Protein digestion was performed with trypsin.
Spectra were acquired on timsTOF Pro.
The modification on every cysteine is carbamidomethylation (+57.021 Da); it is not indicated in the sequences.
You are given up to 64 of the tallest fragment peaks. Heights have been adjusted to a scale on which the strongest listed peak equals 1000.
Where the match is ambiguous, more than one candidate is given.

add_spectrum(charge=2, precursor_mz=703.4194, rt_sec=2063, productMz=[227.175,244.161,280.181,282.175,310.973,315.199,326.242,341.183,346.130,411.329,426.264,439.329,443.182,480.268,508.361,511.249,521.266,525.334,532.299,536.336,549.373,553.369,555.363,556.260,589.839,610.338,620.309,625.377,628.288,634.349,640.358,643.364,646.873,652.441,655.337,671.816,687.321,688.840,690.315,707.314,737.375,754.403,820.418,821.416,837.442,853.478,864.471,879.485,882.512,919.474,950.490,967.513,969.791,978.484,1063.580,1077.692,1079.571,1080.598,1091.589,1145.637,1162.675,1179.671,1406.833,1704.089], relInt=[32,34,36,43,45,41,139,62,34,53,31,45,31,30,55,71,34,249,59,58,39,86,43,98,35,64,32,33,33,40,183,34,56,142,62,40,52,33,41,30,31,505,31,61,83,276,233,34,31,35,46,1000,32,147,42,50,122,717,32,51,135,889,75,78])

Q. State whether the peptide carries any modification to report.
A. No modification to report.

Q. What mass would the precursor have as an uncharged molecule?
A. 1404.824 Da; that is (m/z − 1.00728) times 2.

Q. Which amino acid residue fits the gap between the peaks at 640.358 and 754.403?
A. The spacing of 114.045 matches asparagine (N), whose residue mass is 114.043.

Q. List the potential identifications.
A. IIVINVNDPLAPK
Conf.: 99%

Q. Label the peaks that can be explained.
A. 967.513 [y9] | 1179.671 [y11] | 1080.598 [y10] | 754.403 [y7] | 853.478 [y8] | 525.334 [y5] | 864.471 [b8-NH3] | 640.358 [y6] | 652.441 [b6] | 326.242 [b3] | 1162.675 [b11] | 553.369 [b5] | 532.299 [y10-NH3^2] | 536.336 [b5-NH3] | 646.873 [y12^2] | 411.329 [a4] | 1145.637 [b11-NH3] | 950.490 [y9-NH3] | 439.329 [b4] | 1063.580 [y10-NH3] | 315.199 [y3] | 244.161 [y2] | 227.175 [b2] | 737.375 [y7-NH3] | 443.182 [int. NVND]